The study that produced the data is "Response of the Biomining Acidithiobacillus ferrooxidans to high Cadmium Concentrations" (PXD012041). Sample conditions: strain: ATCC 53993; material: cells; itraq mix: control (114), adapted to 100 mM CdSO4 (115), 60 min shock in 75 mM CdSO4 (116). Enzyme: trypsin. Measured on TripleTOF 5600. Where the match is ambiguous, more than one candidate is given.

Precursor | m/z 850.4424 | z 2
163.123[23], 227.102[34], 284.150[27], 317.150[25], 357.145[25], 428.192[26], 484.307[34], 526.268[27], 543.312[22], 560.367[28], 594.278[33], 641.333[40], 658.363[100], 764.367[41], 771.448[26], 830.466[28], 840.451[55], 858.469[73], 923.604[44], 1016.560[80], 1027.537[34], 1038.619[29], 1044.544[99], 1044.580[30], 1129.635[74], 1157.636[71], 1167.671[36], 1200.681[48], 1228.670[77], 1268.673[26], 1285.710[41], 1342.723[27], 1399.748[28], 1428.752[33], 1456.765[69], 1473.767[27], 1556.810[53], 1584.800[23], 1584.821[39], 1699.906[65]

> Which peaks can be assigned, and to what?
y2-17: 227.102
b4-17: 641.333
b4: 658.363
b5: 771.448
b6: 858.469
a7: 1016.560
b7-17: 1027.537
b7: 1044.544
b8: 1157.636
a9: 1200.681
b9: 1228.670
b10-17: 1268.673
b10: 1285.710
b11: 1342.723
b12: 1399.748
b13: 1456.765
b14: 1584.821

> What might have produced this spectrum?
(+144.10)-RLEDLSWLAGGGGQP
ID confidence: 99%

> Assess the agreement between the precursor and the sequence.
With a calculated m/z of 850.4478, the error comes to -6.4 ppm.